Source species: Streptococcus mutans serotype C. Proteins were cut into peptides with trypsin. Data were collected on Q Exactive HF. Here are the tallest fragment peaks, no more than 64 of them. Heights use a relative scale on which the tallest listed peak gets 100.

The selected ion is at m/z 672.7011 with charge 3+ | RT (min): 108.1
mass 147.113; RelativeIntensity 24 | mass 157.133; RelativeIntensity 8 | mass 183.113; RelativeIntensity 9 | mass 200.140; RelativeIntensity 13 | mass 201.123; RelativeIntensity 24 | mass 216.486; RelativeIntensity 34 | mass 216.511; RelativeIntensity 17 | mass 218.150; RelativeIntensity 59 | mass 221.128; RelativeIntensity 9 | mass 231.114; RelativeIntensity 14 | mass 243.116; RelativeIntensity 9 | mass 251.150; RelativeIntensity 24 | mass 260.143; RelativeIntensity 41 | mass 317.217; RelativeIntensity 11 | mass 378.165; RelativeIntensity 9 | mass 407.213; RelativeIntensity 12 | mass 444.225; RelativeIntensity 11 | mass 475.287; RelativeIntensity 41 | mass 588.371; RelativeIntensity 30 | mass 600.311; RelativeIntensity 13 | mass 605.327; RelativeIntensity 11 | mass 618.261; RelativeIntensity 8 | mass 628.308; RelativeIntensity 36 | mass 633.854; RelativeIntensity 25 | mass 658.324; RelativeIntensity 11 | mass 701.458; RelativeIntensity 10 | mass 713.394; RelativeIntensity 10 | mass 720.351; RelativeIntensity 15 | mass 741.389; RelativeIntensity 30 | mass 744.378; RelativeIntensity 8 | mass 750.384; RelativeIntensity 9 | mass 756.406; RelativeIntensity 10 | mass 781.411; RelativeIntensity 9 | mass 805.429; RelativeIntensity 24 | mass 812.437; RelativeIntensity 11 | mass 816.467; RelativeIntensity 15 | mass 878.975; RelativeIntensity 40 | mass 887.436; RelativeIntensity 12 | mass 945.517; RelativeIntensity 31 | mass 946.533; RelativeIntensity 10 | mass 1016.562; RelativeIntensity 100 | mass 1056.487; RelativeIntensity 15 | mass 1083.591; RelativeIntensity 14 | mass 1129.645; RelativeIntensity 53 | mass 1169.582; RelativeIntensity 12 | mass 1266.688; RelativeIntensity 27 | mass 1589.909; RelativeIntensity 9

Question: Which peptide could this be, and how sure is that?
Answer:
1. MKFTELHLAEDILSAVAK, 0.99

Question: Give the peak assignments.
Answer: 147.11 -> y1+ | 200.14 -> y2-H2O+ | 201.12 -> y2-NH3+ | 218.15 -> y2+ | 243.12 -> b2-NH3+ | 251.15 -> int(LH) | 260.14 -> b2+ | 317.22 -> y3+ | 378.17 -> int(FTE) | 407.21 -> b3+ | 444.23 -> b7++ | 475.29 -> y5+ | 588.37 -> y6+ | 633.85 -> y12++ | 658.32 -> b11++ | 701.46 -> y7+ | 750.38 -> b6+ | 878.98 -> y16++ | 887.44 -> b7+ | 945.52 -> y9+ | 1016.56 -> y10+ | 1129.65 -> y11+ | 1266.69 -> y12+

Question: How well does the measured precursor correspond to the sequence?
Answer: Calculated m/z 672.6993 implies an error of +2.6 ppm.

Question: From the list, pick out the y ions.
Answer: y1, y2, y3, y5, y6, y7, y9, y10, y11, y12 and y16.

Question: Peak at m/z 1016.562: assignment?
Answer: The ion observed at m/z 1016.562 is y10+. It represents the last 10 residues (AEDILSAVAK), charge 1+.

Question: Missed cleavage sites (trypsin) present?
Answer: It contains 1, located after K2.